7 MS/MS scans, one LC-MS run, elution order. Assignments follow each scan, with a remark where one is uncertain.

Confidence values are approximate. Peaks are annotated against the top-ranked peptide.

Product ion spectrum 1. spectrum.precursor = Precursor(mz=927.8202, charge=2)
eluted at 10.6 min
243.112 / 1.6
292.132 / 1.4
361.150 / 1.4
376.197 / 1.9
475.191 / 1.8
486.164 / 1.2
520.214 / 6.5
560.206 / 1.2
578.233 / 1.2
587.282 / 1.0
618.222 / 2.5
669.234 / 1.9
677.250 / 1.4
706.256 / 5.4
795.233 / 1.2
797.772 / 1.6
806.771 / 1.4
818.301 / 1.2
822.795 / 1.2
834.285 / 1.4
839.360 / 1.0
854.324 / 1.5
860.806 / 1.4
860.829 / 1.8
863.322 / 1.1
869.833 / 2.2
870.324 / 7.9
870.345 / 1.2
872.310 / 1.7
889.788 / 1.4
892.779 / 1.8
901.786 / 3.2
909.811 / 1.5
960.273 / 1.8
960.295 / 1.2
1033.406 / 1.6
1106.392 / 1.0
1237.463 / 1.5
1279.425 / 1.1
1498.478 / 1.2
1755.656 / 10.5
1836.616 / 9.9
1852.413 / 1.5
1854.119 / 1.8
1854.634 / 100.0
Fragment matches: y4 376.197 | y6 +SY[Phospho] 706.256 | y8 +SS[Phospho] 960.295 | y14 1498.478 | y16++ +GG 806.771 | b2 +NQ 243.112 | b5 +GGY 520.214 | y13-H3PO4 1237.463 | y16-H2O++ 797.772 | b6-NH3 560.206 | p 1854.634
Candidate peptides:
  NQGGYGGSSSSS[Phospho]SY[Phospho]GSGR (prob. 30%)
  NQGGYGGSSSS[Phospho]SSY[Phospho]GSGR (prob. 25%)
  NQGGYGGSSS[Phospho]SSSY[Phospho]GSGR (prob. 5%)
The doubt is over which residue is modified.

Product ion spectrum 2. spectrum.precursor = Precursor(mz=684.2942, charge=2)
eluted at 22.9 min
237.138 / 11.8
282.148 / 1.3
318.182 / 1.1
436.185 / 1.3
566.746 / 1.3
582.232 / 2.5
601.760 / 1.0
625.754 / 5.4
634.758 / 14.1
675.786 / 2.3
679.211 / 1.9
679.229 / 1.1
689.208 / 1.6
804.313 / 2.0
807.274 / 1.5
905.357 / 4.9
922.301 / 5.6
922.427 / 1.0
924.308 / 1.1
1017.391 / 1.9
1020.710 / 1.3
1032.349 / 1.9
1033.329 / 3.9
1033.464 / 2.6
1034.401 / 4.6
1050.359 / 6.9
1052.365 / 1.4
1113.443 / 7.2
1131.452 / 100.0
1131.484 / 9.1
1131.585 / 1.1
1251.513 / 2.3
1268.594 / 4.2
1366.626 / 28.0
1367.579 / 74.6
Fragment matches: y5 804.313 | y6 +T 905.357 | y7 +E 1034.401 | y8 +P 1131.452 | y9++ +H 634.758 | b2 +VH 237.138 | y8-H2O 1113.443 | y9-H2O++ 625.754 | p-NH3++ 675.786 | p 1367.579
Candidate peptides:
  VHPETY[Phospho]EWAR (prob. 99%)

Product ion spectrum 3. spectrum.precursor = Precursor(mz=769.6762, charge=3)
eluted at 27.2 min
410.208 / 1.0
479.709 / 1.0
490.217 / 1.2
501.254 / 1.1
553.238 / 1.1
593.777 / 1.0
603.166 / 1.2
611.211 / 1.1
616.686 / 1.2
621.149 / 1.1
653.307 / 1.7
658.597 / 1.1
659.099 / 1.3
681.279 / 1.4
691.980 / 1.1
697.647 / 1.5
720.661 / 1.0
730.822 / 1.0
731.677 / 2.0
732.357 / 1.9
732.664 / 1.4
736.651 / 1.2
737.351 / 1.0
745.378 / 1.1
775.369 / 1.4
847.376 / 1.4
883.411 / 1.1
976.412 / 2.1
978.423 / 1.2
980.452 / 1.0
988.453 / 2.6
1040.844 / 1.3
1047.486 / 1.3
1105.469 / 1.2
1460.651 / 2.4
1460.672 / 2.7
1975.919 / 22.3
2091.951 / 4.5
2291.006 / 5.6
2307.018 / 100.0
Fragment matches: y6 847.376 | y7 +E 976.412 | y16 1975.919 | y16++ 988.453 | y17+++ +D 697.647 | b13 1460.651 | b13++ 730.822 | y7-H2O++ 479.709 | b11-NH3++ 593.777 | p 2307.018
Candidate peptides:
  DTDPDSKPFSLQETY[Phospho]EAKR (prob. 60%)

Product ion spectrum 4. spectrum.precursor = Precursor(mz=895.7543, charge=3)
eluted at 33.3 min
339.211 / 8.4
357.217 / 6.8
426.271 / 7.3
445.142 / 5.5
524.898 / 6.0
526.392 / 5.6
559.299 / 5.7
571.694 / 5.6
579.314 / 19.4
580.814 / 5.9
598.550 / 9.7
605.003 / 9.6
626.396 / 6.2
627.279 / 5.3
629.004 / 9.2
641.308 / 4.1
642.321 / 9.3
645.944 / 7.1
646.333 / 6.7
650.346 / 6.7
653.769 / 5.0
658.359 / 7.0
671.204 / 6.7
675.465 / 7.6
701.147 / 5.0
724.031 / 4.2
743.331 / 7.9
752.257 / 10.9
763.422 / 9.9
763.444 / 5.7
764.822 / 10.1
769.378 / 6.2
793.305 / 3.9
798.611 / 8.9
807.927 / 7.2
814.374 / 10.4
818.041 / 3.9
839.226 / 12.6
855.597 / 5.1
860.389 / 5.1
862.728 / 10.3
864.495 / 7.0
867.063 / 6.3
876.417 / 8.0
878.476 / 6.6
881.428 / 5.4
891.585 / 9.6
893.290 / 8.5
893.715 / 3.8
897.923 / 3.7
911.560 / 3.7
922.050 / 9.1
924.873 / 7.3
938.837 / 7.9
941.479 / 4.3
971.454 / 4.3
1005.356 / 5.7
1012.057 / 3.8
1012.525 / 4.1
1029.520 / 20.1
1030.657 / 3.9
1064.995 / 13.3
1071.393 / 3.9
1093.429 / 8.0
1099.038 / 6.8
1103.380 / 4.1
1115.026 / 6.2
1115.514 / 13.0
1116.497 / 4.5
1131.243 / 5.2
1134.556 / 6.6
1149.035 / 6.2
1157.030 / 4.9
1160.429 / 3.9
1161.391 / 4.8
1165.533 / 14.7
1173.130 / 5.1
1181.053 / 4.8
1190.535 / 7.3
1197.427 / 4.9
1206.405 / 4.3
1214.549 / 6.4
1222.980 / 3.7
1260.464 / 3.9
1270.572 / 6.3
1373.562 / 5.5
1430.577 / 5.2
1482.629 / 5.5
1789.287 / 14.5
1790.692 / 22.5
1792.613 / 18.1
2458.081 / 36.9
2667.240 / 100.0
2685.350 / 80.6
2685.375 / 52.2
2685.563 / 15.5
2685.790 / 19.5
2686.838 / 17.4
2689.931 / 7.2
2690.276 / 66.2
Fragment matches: y5 646.333 | y9 1029.520 | y10++ +K 579.314 | y14++ 763.422 | y20 2458.081 | y21+++ +K 862.728 | b3 +VKE 357.217 | b5 +TT 559.299 | b12++ 764.822 | b8-H2O++ 571.694
Candidate peptides:
  VKETTY[Phospho]Y[Phospho]DVLGVKPNATQEELK (prob. 90%)

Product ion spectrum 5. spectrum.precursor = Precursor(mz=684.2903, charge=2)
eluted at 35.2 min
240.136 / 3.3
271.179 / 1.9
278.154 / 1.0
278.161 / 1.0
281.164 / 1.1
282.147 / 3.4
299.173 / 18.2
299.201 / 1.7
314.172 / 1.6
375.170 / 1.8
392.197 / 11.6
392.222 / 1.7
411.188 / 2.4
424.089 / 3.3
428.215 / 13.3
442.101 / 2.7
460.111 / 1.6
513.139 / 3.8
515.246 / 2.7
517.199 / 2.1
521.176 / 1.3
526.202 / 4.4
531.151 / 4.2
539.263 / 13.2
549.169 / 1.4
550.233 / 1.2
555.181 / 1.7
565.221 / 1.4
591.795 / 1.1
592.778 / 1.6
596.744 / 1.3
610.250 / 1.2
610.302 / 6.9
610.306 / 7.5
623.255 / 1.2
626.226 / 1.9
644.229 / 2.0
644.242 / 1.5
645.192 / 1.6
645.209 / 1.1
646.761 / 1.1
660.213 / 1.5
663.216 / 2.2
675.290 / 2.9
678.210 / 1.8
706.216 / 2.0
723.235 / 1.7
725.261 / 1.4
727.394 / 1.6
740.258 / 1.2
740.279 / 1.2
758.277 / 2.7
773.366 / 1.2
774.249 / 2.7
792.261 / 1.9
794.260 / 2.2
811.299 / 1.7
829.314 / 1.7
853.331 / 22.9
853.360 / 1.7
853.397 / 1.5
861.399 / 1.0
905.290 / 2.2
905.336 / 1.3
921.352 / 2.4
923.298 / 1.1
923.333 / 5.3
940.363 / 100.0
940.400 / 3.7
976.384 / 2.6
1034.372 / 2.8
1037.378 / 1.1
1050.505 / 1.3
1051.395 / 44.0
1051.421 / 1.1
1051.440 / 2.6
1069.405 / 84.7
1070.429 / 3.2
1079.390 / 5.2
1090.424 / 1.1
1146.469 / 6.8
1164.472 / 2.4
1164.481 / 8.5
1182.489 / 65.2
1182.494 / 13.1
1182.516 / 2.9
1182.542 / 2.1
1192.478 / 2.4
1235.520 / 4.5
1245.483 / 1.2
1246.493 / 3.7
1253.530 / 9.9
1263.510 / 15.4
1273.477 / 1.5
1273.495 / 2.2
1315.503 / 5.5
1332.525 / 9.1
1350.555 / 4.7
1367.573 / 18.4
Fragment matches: y2 +MK 278.154 | y3 +N 392.197 | y4 +F 539.263 | y5 +A 610.302 | y6 +Y[Phospho] 853.331 | y7 +S 940.363 | y8 +E 1069.405 | y9 +L 1182.489 | y10 +A 1253.530 | b3 +NAL 299.173 | b4 +E 428.215 | b5 +S 515.246 | b6 +Y[Phospho] 758.277 | b7 +A 829.314 | b8 +F 976.384 | b9 +N 1090.424 | y3-NH3 375.170 | y7-NH3 923.333 | y8-H2O 1051.395 | y8-H2O++ 526.202 | y9-H2O 1164.481 | y10-H2O 1235.520 | b3-H2O 281.164 | b3-NH3 282.147 | b4-NH3 411.188 | b6-H2O 740.258 | b7-H2O 811.299 | a3 271.179 | p-H2O++ 675.290 | p 1367.573 | internal-ALE 314.172 | internal-ESY[Phospho]-H2O 442.101 | internal-ESY[Phospho] 460.111 | internal-ESY[Phospho]A 531.151
Candidate peptides:
  NALESY[Phospho]AFNMK (prob. 99%)

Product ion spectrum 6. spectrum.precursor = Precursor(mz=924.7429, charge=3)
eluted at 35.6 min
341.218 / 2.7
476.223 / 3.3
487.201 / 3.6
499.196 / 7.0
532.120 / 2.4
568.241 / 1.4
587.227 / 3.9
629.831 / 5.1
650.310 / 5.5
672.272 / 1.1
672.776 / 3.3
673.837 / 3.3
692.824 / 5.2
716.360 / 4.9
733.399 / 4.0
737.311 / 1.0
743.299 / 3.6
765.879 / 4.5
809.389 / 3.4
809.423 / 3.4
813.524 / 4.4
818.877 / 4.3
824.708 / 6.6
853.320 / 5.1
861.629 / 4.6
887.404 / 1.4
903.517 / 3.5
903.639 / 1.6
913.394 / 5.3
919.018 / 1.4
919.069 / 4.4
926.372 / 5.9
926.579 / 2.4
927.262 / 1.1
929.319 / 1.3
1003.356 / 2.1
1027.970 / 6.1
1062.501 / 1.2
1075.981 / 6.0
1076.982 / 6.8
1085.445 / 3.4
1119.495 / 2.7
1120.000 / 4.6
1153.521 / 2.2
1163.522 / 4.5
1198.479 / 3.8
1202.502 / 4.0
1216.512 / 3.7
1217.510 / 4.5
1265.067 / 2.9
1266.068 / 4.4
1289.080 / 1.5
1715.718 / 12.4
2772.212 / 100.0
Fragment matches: y3 +PPK 341.218 | y7 887.404 | y11++ 672.272 | y14 +KDE 1715.718 | y18++ 1075.981 | y19++ +S 1119.495 | y21+++ +FS 824.708 | y22++ +G 1265.067 | b21++ 1216.512 | p-NH3+++ 919.069 | p 2772.212 | y19++ isotope 1120.000
Candidate peptides:
  ENGFSSPPQIKDEPEDDGY[Phospho]FVPPK (prob. 90%)

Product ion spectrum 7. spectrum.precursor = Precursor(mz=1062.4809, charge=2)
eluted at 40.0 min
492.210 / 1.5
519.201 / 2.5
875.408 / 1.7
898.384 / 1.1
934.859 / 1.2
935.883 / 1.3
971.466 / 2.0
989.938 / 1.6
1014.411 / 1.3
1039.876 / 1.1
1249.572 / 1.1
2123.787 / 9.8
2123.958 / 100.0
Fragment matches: y8 875.408 | b3 +KFY[Phospho] 519.201 | b7 971.466 | b9 +DY 1249.572 | y16-NH3++ 989.938 | p 2123.958
Candidate peptides:
  KFY[Phospho]PLEIDYGQDEEAVK (prob. 60%)

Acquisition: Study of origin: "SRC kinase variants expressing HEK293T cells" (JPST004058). The material is from Homo sapiens. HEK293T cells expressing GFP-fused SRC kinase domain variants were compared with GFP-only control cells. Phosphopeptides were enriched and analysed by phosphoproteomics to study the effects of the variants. The sample: strain: HEK293T; material: cell lysate; extract: TiO2 phosphopeptide enrichment. The digest was prepared with trypsin.